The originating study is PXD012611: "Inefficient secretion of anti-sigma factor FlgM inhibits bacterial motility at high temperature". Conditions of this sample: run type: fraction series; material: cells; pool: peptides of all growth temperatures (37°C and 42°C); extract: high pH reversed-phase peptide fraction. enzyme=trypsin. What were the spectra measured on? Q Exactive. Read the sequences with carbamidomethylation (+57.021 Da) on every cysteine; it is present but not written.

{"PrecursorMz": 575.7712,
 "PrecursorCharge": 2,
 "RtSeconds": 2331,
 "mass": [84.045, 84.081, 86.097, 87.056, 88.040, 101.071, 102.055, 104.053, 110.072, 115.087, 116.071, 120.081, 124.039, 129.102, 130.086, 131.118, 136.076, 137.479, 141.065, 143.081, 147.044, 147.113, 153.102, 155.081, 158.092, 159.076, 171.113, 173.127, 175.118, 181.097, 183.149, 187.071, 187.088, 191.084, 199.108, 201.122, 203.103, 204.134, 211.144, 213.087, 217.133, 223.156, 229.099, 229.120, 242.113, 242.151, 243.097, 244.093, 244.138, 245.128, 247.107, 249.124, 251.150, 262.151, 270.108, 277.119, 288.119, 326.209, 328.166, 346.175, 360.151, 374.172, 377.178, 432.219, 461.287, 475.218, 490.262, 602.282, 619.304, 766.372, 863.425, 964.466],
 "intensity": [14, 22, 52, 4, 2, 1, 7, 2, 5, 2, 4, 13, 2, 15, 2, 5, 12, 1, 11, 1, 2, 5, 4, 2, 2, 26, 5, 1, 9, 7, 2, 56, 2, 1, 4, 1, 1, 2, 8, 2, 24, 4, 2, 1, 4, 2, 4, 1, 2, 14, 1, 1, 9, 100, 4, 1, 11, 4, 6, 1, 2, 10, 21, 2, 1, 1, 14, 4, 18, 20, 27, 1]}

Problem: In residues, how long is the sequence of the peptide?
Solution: Number of residues: 10.

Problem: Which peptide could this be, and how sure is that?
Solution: GETPFEIN[Deamidated]SR (confidence 99%)

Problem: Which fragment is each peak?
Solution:
mz,ion
84.045,imm(E-H2O)
86.097,imm(L/I)
102.055,imm(E)
120.081,imm(F)
158.092,y1-NH3
159.076,a2
171.113,TP-CO internal
175.118,y1
181.097,TP-H2O internal
187.071,b2
199.108,TP internal
201.122,IN[Deamidated]-CO internal
229.120,IN[Deamidated] internal
244.138,y2-H2O
245.128,y2-NH3
249.124,FE-CO internal
262.151,y2
270.108,b3-H2O
277.119,FE internal
288.119,b3
328.166,TPF-H2O internal
346.175,TPF internal
360.151,y3-NH3
374.172,PFE internal
377.178,y3
432.219,y7++
475.218,ETPF internal
490.262,y4
602.282,y5-NH3
619.304,y5
766.372,y6
863.425,y7
964.466,y8

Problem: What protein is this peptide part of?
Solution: Protein YdgA (ydgA, P77804), residues 137 to 146.

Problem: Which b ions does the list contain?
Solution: b2 and b3.

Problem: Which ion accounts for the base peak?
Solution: m/z 262.151 represents y2, namely the last 2 residues (SR), charge 1+.

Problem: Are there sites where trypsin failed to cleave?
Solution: No missed cleavages.